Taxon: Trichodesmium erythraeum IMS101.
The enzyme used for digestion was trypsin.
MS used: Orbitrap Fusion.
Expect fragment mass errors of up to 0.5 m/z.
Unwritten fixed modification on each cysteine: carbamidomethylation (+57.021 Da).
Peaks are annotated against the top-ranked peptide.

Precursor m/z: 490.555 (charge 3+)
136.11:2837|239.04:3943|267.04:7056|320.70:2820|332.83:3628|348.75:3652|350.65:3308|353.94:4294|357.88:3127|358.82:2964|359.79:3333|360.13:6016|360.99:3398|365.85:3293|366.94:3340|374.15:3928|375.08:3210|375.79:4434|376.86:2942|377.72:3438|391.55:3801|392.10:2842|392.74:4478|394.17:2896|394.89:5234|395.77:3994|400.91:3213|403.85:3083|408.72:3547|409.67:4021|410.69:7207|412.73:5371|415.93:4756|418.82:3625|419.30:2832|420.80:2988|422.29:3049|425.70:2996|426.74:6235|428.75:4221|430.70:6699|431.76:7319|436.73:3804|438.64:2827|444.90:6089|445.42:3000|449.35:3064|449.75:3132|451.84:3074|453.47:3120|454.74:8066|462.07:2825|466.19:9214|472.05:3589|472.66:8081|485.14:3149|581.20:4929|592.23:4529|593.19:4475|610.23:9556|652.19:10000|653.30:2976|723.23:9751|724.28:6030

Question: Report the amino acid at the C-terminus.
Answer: R = arginine.

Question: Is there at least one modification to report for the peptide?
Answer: No, none to report.

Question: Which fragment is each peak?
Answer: 136.11 immonium Y | 239.04 a2 | 267.04 b2 | 374.15 b7^2 | 392.10 y3-17 | 409.67 b8^2 | 430.70 y8^2 | 466.19 y4 | 581.20 y5 | 610.23 b6 | 652.19 y6 | 653.30 y6 13C | 723.23 y7

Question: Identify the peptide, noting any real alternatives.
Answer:
1. HEQGASHAADGYAR - high

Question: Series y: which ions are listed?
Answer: y4, y5, y6, y7 and y8.